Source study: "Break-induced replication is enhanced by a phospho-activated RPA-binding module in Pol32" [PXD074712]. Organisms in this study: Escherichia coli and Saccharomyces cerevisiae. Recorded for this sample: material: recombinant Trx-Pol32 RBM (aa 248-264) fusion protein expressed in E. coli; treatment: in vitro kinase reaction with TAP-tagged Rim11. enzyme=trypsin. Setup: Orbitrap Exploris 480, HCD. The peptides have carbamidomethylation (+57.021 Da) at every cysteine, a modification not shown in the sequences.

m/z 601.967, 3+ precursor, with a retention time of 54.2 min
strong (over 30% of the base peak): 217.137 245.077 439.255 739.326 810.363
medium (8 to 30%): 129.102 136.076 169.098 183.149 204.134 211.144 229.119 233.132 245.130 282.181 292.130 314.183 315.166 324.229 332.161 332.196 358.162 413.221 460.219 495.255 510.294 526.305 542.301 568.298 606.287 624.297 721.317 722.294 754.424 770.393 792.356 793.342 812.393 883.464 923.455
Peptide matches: no confident match
Precursor neutral mass: 1802.879 Da